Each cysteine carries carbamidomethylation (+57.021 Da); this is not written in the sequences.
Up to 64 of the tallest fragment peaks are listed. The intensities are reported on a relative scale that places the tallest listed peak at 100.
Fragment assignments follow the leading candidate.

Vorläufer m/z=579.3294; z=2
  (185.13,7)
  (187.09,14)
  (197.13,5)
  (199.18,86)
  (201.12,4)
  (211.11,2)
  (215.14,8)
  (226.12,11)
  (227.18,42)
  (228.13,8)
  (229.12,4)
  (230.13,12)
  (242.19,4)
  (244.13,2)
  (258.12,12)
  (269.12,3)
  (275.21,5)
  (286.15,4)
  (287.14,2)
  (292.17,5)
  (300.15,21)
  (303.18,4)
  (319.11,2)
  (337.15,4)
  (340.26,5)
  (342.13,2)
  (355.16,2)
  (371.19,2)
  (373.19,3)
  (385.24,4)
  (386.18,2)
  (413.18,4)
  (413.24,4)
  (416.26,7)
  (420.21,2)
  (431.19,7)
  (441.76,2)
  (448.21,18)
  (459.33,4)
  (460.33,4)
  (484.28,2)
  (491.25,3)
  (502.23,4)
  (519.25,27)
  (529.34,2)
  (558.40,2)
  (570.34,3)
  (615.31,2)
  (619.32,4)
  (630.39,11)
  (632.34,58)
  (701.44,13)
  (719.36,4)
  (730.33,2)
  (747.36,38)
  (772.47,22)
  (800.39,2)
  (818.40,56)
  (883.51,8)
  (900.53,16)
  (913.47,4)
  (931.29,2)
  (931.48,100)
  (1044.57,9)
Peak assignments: 448.21 (y4+), 519.25 (y5+), 632.34 (y6+), 747.36 (y7+), 818.40 (y8+), 931.48 (y9+), 1044.57 (y10+), 227.18 (b2+), 340.26 (b3+), 286.15 (y2-H2O+), 287.14 (y2-NH3+), 431.19 (y4-NH3+), 502.23 (y5-NH3+), 615.31 (y6-NH3+), 730.33 (y7-NH3+), 800.39 (y8-H2O+), 913.47 (y9-H2O+), 199.18 (a2+), 185.13 (internal LA), 201.12 (internal DL-CO), 229.12 (internal DL), 300.15 (internal LAD), 371.19 (internal ADLA), 413.24 (internal ILAD)
Match: IILADLAGSER
ID confidence: very high, 99%
Competing matches: none found
Calculated mass: 1156.6452 Da | From protein: Kinesin (LMXM_34_2090, E9B687) | Location: 311-321 | Measured neutral mass: 1156.644 Da | Residues the ladder does not order: G8-R11

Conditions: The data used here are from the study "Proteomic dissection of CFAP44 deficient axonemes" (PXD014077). The sample under study is from Leishmania mexicana MHOM/GT/2001/U1103. Conditions of this sample: strain: MHOM/GT/2001/U1103 Cas9 T7; material: flagellar skeletons (axonemes) of promastigotes; genotype: parental (Cas9 T7); extract: detergent- and salt-insoluble flagellar skeleton fraction. The proteins were cleaved with trypsin. Instrument: Q Exactive, HCD.